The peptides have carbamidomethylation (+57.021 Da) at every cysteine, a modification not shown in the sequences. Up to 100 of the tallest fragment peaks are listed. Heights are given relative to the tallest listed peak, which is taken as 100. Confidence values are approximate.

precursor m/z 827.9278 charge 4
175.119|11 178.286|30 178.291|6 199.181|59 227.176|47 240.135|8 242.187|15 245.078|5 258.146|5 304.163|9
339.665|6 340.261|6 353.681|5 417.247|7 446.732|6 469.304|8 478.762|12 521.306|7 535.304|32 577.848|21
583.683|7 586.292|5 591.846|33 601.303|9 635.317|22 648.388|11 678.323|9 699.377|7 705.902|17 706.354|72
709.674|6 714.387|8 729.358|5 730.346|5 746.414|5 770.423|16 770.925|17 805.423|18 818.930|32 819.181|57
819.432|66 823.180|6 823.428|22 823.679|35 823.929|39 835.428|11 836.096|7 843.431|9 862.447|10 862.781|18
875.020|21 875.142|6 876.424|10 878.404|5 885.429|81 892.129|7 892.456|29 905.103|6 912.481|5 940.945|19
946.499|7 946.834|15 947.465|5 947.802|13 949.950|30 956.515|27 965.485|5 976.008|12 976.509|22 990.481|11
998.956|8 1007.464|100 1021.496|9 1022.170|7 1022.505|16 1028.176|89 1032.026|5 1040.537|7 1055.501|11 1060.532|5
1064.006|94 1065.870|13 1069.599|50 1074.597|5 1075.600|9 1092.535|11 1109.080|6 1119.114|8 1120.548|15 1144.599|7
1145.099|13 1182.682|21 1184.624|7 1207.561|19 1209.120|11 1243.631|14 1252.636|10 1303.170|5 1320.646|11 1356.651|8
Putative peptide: LLLEKPDM[+15.9949]LLLDEPTNHLDAESVAW[+31.9898]LER - 85%
Mods: oxidation on M8 and dioxidation on W25 | Precursor mass error: +5.3 ppm | Explained intensity: 72% | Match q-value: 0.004 | Organism: Escherichia coli | Measured neutral mass: 3307.682 Da
Annotated peaks: 175.119 -> y1 | 199.181 -> a2 | 227.176 -> b2 | 240.135 -> int. EK-H2O | 245.078 -> int. DE | 258.146 -> int. EK | 304.163 -> y2 | 340.261 -> b3 | 353.681 -> y5++ | 417.247 -> y3 | 446.732 -> y7++ | 469.304 -> b4 | 478.762 -> b8++ | 535.304 -> b9++ | 586.292 -> int. PDM[+15.9949]LL | 591.846 -> b10++ | 635.317 -> y4 | 648.388 -> b11++ | 678.323 -> int. PTNHLD | 699.377 -> int. PDM[+15.9949]LLL | 705.902 -> b12++ | 706.354 -> y5 | 709.674 -> y18+++ | 729.358 -> y12++ | 770.423 -> b13++ | 770.925 -> b13++ isotope | 805.423 -> y6 | 823.428 -> precursor-H2O++++ | 823.679 -> precursor-H2O++++ isotope | 823.929 -> precursor-H2O++++ 2nd isotope | 835.428 -> b22+++ | 876.424 -> y15-H2O++ | 885.429 -> y15++ | 892.129 -> b24+++ | 892.456 -> y7 | 940.945 -> y16-H2O++ | 947.465 -> y24+++ | 947.802 -> y24+++ isotope | 949.950 -> y16++ | 956.515 -> b8 | 990.481 -> y25+++ | 998.956 -> y17-NH3++ | 1007.464 -> y17++ | 1021.496 -> y8 | 1028.176 -> y26+++ | 1055.501 -> y18-NH3++ | 1064.006 -> y18++ | 1065.870 -> y27+++ | 1069.599 -> b9 | 1092.535 -> y9 | 1109.080 -> b19++ | 1120.548 -> y19++ | 1144.599 -> b20++ | 1145.099 -> b20++ isotope | 1182.682 -> b10 | 1207.561 -> y10 | 1209.120 -> b21++ | 1243.631 -> b22-H2O++ | 1252.636 -> b22++ | 1320.646 -> y11 | 1356.651 -> y23++

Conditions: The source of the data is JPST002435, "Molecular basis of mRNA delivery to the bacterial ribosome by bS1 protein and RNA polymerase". The sample is from Escherichia coli. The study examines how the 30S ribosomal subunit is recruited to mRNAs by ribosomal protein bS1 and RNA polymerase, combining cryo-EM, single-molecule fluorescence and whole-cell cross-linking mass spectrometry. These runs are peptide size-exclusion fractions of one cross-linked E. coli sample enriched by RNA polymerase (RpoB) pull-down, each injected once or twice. Conditions of this sample: fraction: peptide SEC fraction 5. Enzyme: trypsin. Instrument = Orbitrap Fusion Lumos; fragmentation = HCD.